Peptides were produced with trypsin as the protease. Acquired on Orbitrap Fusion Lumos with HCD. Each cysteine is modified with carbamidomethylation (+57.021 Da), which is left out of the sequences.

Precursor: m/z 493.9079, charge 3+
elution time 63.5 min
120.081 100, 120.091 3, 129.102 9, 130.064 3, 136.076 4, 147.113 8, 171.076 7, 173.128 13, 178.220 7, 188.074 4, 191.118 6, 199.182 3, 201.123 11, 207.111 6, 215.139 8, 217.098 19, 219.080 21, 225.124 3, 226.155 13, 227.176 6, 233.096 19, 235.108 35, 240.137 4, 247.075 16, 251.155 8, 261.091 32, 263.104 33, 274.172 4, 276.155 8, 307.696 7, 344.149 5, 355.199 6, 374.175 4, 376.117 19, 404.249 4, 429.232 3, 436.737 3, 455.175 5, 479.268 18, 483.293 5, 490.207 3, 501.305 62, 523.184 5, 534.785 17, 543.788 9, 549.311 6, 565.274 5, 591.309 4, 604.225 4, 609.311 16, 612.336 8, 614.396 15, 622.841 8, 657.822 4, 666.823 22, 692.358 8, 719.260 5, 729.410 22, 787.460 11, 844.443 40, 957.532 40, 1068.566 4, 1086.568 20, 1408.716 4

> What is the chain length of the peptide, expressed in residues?
Length: 12 residues.

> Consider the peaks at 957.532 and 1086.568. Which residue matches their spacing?
The interval measures 129.036 and matches glutamate (E), residue mass 129.043.

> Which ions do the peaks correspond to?
y1 at 147.113 | y2 at 276.155 | y3 at 404.249 | y4 at 501.305 | y4 2+ at 251.155 | y5 at 614.396 | y5 2+ at 307.696 | y6 at 729.410 | y7 at 844.443 | y8 at 957.532 | y8 2+ at 479.268 | y9 at 1086.568 | y9 2+ at 543.788 | y10 2+ at 609.311 | y11 2+ at 666.823 | b2 at 263.104 | b4 at 523.184 | y1-H2O at 129.102 | y4-H2O at 483.293 | y9-H2O at 1068.566 | y9-H2O 2+ at 534.785 | y11-H2O 2+ at 657.822 | a2 at 235.108 | internal DM-CO at 219.080 | internal PK at 226.155 | internal ME-CO at 233.096 | internal DM at 247.075 | internal ME at 261.091 | internal PKE at 355.199 | internal MEL at 374.175 | internal DME at 376.117 | imm F at 120.081

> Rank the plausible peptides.
FDMELDDLPKEK (confidence 0.99)

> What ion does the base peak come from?
That peak, m/z 120.081, is imm F: the immonium ion of phenylalanine.

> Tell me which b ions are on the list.
b2 and b4.